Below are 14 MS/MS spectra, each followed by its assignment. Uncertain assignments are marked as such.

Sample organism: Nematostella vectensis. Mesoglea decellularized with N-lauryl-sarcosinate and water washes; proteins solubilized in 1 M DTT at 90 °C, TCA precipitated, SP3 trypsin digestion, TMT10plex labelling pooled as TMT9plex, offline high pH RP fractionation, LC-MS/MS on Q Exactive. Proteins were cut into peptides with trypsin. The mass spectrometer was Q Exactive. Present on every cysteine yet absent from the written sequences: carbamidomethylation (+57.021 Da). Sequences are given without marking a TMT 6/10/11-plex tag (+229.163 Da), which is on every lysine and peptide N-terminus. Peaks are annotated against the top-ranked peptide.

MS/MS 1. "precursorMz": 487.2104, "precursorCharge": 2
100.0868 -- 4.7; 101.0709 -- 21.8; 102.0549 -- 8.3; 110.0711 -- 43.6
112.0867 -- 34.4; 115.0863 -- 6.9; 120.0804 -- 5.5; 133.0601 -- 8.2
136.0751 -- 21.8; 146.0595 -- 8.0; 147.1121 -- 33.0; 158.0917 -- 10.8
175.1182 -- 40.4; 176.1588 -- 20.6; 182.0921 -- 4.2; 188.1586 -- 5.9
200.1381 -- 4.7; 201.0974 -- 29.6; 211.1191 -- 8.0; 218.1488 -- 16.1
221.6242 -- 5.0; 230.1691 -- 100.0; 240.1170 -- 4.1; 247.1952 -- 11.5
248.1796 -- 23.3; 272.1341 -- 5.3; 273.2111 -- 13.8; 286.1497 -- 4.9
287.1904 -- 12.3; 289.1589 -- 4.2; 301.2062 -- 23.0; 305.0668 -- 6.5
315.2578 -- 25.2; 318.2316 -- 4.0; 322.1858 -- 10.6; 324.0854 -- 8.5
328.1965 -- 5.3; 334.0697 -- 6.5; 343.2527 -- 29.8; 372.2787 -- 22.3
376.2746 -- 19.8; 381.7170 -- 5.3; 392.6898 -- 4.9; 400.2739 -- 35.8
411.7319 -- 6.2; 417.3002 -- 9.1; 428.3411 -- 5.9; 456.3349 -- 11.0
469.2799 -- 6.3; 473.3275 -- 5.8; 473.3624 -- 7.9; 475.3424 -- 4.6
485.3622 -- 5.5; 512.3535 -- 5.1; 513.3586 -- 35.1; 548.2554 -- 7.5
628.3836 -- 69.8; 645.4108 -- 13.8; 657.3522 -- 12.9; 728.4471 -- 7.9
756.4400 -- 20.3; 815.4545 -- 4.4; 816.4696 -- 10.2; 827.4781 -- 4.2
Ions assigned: no assignments
Likeliest peptide: no reliable match

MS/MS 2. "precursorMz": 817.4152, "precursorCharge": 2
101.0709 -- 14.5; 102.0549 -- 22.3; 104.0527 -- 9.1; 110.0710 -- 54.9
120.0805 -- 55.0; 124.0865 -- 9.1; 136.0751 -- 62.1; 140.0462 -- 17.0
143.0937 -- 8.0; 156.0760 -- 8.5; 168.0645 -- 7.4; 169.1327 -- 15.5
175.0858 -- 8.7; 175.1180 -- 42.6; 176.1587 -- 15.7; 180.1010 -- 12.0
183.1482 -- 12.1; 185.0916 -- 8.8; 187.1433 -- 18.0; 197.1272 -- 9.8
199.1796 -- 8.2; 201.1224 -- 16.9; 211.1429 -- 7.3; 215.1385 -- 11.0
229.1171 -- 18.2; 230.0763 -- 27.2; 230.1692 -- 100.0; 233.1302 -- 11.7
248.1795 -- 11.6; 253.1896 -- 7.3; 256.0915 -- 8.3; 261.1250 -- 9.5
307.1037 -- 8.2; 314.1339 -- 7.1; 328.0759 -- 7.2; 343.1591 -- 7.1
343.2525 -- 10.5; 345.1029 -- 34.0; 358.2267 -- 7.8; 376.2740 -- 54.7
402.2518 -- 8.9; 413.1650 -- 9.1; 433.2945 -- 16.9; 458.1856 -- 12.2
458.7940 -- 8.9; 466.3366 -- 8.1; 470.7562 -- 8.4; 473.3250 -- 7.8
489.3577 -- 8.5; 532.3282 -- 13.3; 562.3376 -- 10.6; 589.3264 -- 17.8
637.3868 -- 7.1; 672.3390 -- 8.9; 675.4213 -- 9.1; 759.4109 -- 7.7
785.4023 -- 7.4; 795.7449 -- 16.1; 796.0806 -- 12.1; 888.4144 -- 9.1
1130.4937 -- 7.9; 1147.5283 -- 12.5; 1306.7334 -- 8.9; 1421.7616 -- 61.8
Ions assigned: no assignments
Likeliest peptide: no reliable match

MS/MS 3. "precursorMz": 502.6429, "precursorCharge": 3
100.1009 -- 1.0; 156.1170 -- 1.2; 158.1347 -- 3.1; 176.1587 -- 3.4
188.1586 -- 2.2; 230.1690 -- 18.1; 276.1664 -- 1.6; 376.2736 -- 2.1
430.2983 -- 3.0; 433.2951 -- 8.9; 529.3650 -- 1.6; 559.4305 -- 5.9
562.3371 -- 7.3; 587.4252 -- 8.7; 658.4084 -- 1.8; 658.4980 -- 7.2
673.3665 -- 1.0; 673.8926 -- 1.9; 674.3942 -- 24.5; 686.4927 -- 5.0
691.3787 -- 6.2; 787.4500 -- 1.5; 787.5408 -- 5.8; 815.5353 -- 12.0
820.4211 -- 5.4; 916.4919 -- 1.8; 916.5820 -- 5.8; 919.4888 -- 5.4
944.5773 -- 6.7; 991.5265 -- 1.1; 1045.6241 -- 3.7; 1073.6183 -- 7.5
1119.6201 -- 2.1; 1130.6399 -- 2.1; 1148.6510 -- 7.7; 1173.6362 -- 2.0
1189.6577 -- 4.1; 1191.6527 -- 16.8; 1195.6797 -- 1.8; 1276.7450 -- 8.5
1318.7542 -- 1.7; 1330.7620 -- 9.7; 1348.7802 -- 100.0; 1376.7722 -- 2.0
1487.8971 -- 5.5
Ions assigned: y1 (376.2736), y2 (433.2951), y3 (562.3371), y4 (691.3787), y5 (820.4211), y6 (919.4888), b1 (587.4252), b2 (686.4927), b3 (815.5353), b4 (944.5773), b5 (1073.6183), b6 (1130.6399), y4-H2O (673.3665), a1 (559.4305), a2 (658.4980), a3 (787.5408), a4 (916.5820), a5 (1045.6241), tag ion (230.1690)
Likeliest peptide: KVEEEGK
Conf.: secure, 99%
Other contenders: none
Protein: Myosin motor domain-containing protein (NEMVEDRAFT_v1g60683, A7RUF8)
Protein's organism: Nematostella vectensis

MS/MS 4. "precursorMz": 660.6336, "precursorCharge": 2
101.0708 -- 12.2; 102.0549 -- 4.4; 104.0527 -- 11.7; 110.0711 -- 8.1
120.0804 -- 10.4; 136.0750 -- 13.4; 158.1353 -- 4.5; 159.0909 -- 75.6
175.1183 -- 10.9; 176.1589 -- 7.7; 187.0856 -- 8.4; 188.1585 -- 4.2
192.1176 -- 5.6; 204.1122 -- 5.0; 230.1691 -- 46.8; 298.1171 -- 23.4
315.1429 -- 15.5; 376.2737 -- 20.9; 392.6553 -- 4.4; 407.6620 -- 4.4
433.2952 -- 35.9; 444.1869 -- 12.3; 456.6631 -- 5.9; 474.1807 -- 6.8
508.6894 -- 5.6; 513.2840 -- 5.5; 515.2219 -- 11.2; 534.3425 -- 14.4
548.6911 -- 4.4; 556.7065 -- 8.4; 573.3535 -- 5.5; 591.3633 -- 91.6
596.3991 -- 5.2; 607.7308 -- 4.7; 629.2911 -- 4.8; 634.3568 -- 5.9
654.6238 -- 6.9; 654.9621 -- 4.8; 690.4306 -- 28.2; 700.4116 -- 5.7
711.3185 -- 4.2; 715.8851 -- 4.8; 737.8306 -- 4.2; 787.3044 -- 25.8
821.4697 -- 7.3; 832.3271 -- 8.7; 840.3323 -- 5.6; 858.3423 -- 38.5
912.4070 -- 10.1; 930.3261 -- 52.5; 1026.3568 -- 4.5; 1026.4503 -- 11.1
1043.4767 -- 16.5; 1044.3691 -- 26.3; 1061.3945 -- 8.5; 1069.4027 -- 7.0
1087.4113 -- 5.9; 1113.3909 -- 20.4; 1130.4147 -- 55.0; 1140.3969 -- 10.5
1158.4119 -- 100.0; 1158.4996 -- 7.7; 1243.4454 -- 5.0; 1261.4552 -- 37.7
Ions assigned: no assignments
Likeliest peptide: not identified

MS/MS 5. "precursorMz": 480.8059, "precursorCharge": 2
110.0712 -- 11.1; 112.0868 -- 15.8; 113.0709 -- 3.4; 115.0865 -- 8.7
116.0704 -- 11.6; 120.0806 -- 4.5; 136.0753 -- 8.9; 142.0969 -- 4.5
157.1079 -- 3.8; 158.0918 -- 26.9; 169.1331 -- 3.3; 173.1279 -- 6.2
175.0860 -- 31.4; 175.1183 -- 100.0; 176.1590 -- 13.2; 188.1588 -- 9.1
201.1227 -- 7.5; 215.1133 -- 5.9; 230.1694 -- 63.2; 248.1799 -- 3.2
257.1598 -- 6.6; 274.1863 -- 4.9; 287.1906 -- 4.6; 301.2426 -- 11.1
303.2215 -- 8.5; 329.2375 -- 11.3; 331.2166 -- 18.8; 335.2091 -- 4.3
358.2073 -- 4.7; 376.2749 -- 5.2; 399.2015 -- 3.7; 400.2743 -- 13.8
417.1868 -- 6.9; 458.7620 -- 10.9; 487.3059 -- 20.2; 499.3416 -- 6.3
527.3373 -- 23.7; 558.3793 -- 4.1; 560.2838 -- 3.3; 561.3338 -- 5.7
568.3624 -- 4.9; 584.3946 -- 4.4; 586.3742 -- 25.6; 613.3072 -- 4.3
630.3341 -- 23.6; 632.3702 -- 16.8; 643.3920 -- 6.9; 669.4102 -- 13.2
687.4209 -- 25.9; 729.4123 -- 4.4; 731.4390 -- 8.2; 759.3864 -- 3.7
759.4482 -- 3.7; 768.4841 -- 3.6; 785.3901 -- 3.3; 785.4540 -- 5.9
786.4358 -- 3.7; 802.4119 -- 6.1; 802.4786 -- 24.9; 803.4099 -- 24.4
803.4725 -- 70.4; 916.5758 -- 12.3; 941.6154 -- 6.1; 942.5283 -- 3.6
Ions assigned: y1 (175.1183), y2 (274.1863), y5 (561.3338), y6 (632.3702), b1 (329.2375), b2 (400.2743), b3 (487.3059), b4 (586.3742), b5 (687.4209), y1-H2O (157.1079), y1-NH3 (158.0918), y2-NH3 (257.1598), y3-NH3 (358.2073), b4-H2O (568.3624), b5-H2O (669.4102), b6-H2O (768.4841), a1 (301.2426), a4 (558.3793), imm(R-NH3) (112.0868), tag ion (230.1694)
Likeliest peptide: VASVTVR
Conf.: probable, 85%
Other contenders: none
Protein: Eukaryotic translation initiation factor 3 subunit D (v1g235689, A7SMR1)
Protein's organism: Nematostella vectensis

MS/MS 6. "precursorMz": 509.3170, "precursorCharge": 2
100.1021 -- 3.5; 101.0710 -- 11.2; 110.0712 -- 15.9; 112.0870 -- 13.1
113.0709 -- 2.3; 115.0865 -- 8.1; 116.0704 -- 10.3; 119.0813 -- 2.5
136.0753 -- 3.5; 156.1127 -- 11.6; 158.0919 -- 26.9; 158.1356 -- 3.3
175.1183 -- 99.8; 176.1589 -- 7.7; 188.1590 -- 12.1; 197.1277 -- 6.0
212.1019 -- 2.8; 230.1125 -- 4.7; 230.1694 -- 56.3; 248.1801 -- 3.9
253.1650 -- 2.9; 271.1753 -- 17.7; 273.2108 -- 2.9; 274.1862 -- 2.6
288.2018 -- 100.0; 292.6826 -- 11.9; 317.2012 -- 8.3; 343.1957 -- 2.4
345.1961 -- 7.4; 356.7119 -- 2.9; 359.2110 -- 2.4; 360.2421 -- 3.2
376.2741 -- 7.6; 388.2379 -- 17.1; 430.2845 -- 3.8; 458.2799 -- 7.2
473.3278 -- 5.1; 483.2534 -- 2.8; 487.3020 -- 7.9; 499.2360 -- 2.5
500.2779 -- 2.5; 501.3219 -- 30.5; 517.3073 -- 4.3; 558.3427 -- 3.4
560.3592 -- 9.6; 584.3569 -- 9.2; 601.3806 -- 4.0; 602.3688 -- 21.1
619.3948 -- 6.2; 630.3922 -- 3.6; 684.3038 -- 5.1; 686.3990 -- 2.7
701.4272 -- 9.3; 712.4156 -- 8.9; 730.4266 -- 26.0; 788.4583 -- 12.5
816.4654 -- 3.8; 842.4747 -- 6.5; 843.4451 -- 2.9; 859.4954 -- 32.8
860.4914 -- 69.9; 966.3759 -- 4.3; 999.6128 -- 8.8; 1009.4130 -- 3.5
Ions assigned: y1 (175.1183), y2 (288.2018), y4 (517.3073), y5 (630.3922), y6 (701.4272), b1 (317.2012), b2 (388.2379), b3 (501.3219), b4 (602.3688), b5 (730.4266), y1-NH3 (158.0919), y2-NH3 (271.1753), y4-NH3 (500.2779), b4-H2O (584.3569), b5-H2O (712.4156), a2 (360.2421), a3 (473.3278), TQ-H2O internal (212.1019), TQ internal (230.1125), LTQ internal (343.1957), imm(Q) (101.0710), imm(R-NH3) (112.0870), tag ion (230.1694)
Likeliest peptide: SALTQIR
Conf.: probable, 90%
Other contenders: none
Protein: Protein AATF (NEMVEDRAFT_v1g168185, A7SA11)
Protein's organism: Nematostella vectensis

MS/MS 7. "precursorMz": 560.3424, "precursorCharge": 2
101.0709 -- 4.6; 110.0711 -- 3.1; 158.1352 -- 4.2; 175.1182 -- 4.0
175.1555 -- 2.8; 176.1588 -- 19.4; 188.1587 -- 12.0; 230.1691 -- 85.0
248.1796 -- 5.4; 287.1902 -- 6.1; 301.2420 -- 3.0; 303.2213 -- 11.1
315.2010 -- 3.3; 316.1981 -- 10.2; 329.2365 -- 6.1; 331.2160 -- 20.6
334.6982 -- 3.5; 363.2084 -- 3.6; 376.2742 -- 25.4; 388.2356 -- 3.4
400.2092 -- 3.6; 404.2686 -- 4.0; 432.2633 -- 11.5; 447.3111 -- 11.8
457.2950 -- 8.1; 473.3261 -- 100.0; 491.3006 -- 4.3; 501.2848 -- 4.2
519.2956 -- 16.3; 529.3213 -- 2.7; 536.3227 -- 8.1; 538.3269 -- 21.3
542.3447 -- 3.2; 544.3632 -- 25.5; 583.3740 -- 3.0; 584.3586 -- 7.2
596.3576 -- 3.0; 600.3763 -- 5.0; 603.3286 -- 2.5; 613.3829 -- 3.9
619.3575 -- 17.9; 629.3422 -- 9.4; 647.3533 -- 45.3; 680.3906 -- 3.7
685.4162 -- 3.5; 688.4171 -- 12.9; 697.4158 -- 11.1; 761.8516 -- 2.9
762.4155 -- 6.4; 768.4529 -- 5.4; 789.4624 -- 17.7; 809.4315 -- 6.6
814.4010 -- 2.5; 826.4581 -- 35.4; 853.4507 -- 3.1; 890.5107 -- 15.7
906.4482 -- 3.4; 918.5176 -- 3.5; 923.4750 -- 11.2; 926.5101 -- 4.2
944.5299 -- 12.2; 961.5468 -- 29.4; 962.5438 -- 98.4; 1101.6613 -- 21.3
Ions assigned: no assignments
Likeliest peptide: no peptide assigned

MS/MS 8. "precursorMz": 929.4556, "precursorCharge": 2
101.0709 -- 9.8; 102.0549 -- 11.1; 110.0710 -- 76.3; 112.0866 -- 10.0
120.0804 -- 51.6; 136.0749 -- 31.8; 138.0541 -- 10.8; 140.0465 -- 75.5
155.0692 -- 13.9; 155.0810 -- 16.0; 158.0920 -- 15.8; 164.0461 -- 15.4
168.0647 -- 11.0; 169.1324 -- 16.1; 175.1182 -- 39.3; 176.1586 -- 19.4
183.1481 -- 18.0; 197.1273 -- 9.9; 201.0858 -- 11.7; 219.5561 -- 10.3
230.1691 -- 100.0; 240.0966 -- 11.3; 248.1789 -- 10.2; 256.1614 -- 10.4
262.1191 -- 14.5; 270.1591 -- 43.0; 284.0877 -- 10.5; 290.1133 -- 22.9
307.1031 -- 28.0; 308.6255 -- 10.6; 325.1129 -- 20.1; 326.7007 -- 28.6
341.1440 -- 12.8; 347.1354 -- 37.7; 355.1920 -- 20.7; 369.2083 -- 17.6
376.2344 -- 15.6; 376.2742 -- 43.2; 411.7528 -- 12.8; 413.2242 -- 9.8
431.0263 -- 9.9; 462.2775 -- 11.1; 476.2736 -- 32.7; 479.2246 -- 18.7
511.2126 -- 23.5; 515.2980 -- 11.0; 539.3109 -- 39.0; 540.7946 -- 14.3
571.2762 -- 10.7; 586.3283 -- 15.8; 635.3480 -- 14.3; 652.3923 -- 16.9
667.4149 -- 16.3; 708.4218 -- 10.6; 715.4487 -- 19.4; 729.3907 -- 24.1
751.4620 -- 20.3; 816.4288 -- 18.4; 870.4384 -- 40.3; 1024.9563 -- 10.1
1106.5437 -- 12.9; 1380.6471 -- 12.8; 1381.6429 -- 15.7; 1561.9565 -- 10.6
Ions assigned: no assignments
Likeliest peptide: unassigned

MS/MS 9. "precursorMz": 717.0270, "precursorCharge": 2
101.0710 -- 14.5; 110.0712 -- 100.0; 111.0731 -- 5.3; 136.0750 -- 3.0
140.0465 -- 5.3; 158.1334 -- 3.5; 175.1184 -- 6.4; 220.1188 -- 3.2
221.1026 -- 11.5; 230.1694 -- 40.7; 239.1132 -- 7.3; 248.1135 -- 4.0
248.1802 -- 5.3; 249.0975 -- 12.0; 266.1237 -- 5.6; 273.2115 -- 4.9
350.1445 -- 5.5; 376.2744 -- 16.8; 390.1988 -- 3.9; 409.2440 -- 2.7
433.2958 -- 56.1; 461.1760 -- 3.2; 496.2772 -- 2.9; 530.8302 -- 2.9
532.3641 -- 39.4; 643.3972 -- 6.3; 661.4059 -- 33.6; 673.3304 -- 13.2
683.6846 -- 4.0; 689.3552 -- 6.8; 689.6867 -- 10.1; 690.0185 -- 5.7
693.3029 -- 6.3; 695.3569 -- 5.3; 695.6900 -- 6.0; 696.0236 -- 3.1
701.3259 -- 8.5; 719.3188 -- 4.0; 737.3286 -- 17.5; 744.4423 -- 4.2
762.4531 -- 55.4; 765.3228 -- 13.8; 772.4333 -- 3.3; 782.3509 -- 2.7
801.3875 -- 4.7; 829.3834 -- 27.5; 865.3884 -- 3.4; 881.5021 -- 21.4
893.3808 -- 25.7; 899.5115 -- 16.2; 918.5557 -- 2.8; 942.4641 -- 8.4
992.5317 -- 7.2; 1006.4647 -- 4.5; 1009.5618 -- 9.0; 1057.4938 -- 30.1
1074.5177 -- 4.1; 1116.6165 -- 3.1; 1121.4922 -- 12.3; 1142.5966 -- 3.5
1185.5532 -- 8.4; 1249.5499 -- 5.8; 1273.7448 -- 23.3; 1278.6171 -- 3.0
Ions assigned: no assignments
Likeliest peptide: unidentified

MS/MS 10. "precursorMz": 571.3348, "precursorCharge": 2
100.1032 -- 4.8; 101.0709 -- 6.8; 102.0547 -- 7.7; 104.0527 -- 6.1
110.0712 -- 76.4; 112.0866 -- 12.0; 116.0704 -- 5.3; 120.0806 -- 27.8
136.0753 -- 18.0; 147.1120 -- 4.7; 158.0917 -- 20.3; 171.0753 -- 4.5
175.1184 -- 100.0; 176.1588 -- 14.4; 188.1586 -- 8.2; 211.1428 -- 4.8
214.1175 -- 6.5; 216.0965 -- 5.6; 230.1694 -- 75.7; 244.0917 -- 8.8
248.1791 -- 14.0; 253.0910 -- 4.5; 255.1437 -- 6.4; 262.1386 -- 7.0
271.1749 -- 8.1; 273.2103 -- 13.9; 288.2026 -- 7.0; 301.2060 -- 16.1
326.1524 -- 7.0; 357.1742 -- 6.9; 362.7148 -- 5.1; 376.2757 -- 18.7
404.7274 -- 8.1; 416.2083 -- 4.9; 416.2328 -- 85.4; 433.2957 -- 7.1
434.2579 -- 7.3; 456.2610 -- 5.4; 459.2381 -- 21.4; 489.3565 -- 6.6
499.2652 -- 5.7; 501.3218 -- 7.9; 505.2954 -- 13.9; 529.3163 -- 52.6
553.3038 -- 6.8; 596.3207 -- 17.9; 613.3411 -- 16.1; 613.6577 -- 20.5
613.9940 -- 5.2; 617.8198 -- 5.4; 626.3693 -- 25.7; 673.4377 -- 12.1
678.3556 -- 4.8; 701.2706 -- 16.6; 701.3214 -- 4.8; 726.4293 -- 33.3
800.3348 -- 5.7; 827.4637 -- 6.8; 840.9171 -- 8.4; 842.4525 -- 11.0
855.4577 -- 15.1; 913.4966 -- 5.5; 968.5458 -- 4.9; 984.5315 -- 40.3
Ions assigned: y1 (175.1184), y2 (288.2026), y5 (613.3411), y6 (726.4293), b1 (301.2060), b2 (416.2328), b3 (529.3163), b4 (626.3693), y1-NH3 (158.0917), y2-NH3 (271.1749), y4-NH3 (499.2652), y5-NH3 (596.3207), a1 (273.2103), a3 (501.3218), IP internal (211.1428), PPM internal (326.1524), imm(M) (104.0527), imm(R-NH3) (112.0866), tag ion (230.1694)
Likeliest peptide: ADIPPMLR
Conf.: probable, 85%
Other contenders: none

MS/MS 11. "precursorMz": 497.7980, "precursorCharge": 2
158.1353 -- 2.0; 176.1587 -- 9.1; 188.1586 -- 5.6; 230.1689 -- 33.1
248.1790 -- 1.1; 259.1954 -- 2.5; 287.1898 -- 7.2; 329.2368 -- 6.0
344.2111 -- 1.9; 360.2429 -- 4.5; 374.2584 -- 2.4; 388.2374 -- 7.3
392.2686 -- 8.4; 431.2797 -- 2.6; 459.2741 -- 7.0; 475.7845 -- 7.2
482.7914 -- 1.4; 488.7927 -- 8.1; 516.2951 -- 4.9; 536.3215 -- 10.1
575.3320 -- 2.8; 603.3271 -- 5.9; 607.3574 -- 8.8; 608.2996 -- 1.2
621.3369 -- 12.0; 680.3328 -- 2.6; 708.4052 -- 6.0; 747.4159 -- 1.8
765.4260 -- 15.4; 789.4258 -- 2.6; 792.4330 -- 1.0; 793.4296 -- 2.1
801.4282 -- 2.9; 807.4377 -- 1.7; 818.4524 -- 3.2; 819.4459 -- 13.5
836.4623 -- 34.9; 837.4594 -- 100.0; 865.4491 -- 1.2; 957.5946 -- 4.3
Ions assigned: no assignments
Likeliest peptide: none found

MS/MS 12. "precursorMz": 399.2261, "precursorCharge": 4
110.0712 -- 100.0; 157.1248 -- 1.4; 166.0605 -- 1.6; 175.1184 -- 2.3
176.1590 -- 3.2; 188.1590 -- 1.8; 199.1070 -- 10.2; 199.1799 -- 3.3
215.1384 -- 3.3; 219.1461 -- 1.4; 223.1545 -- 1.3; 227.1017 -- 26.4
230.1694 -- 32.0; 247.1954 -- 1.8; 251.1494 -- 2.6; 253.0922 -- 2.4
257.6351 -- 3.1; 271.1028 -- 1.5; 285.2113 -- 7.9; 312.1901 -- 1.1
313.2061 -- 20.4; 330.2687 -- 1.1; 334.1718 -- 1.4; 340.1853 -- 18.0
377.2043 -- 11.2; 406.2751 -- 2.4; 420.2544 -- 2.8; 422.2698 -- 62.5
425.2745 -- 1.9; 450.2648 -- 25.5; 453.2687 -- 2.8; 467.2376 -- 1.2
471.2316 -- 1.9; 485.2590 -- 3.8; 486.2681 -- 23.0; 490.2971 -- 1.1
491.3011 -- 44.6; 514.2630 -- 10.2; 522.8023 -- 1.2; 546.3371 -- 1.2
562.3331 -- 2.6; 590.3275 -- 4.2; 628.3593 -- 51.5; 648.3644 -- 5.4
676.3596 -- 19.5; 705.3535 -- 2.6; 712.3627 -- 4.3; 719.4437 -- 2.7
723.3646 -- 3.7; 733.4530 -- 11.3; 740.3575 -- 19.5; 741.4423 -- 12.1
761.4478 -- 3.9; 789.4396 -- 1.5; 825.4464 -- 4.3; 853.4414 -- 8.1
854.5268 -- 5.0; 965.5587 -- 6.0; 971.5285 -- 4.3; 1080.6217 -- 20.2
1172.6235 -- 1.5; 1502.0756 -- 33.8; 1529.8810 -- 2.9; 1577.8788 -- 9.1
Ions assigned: y2 (491.3011), y3 (628.3593), y4 (741.4423), y5 (854.5268), y7 (1080.6217), b1 (377.2043), b2 (514.2630), b2^2 (257.6351), b4 (740.3575), b5 (853.4414), y6-H2O (965.5587), b2-CH4SO (450.2648), b4-CH4SO (676.3596), b5-CH4SO (789.4396), a2 (486.2681), a4 (712.3627), a5 (825.4464), PE-CO internal (199.1070), IH-CO internal (223.1545), PE internal (227.1017), IH internal (251.1494), HD internal (253.0922), PEI internal (340.1853), PEII internal (453.2687), PEIIH internal (590.3275), PEIIHD internal (705.3535), imm(H) (110.0712), tag ion (230.1694)
Likeliest peptide: M(ox)HPEIIHDK
Conf.: probable, 95%
Other contenders: none
Protein: Hsp70-interacting protein N-terminal domain-containing protein (NEMVEDRAFT_v1g79755, A7RFM8)
Protein's organism: Nematostella vectensis

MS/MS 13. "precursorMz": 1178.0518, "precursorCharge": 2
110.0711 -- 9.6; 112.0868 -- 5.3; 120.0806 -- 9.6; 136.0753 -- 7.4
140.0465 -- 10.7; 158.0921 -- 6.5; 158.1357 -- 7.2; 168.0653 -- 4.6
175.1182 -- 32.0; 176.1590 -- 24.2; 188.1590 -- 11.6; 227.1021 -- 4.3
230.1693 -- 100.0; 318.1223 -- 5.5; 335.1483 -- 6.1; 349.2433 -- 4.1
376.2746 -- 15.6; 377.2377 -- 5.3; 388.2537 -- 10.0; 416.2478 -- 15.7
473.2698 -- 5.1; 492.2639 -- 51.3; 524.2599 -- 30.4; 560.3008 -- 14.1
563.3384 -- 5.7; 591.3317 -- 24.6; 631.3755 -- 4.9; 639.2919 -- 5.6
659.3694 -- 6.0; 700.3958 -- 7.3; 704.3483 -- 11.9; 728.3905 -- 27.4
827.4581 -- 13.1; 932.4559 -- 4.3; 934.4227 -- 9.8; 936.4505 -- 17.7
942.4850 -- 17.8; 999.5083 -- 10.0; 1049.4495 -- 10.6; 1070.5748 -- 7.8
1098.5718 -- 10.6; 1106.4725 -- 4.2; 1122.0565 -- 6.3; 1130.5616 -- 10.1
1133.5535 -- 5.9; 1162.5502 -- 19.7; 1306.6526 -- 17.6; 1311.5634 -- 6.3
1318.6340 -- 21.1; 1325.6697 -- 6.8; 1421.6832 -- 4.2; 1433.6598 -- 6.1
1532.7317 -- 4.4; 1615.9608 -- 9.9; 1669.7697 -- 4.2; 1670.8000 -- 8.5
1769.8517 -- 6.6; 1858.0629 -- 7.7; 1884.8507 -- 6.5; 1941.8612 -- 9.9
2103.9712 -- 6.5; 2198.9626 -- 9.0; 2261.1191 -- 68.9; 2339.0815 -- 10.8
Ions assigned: y1 (175.1182), y2 (335.1483), y6 (704.3483), y8 (932.4559), y12 (1306.6526), y13 (1421.6832), b1 (416.2478), b2 (473.2698), b3 (560.3008), b4 (659.3694), b6 (934.4227), b7 (1049.4495), b8 (1106.4725), y1-NH3 (158.0921), y2-NH3 (318.1223), a1 (388.2537), a4 (631.3755), imm(R-NH3) (112.0868), imm(F) (120.0806), tag ion (230.1693)
Likeliest peptide: WGSVCDDGFGLVEGNVVCR
Conf.: secure, 98%
Other contenders: none
Protein: SRCR domain-containing protein (NEMVEDRAFT_v1g230058, A7SEY1)
Protein's organism: Nematostella vectensis

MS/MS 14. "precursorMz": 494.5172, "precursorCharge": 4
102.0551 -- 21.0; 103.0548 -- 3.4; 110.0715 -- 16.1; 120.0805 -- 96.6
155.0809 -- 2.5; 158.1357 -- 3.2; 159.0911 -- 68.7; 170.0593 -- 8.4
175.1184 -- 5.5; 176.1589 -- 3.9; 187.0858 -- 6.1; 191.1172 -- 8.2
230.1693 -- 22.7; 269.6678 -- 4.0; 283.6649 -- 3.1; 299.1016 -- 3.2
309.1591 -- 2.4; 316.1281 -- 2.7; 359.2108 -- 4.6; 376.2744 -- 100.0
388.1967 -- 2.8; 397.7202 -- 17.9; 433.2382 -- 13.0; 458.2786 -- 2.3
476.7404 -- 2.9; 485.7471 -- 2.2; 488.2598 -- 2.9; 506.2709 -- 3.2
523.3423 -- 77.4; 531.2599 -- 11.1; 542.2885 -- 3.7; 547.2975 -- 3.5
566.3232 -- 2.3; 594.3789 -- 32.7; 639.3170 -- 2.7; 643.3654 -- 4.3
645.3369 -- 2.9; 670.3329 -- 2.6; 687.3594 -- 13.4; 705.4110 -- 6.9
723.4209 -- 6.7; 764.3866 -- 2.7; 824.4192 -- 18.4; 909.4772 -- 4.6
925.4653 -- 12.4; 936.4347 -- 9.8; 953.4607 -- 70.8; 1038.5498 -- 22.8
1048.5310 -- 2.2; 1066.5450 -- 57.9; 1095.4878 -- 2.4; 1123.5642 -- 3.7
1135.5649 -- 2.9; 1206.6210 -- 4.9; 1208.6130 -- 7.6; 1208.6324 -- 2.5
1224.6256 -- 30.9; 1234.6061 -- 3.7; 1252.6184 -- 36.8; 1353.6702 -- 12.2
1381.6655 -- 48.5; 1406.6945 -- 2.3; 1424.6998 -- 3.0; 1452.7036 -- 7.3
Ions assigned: y1 (376.2744), y2 (523.3423), y3 (594.3789), y4 (723.4209), b1 (359.2108), b3 (531.2599), b4 (687.3594), b5 (824.4192), b6 (953.4607), b7 (1066.5450), b8 (1252.6184), b9 (1381.6655), b10 (1452.7036), y4-H2O (705.4110), b4-NH3 (670.3329), b6-NH3 (936.4347), b7-H2O (1048.5310), b8-H2O (1234.6061), a6 (925.4653), a7 (1038.5498), a8 (1224.6256), a9 (1353.6702), a10 (1424.6998), WE internal (316.1281), imm(E) (102.0551), imm(H) (110.0715), imm(F) (120.0805), imm(W) (159.0911), tag ion (230.1693)
Likeliest peptide: EGDRHELWEAFK
Conf.: secure, 99%
Other contenders: none
Protein: RRM domain-containing protein (NEMVEDRAFT_v1g141808, A7T1I6)
Protein's organism: Nematostella vectensis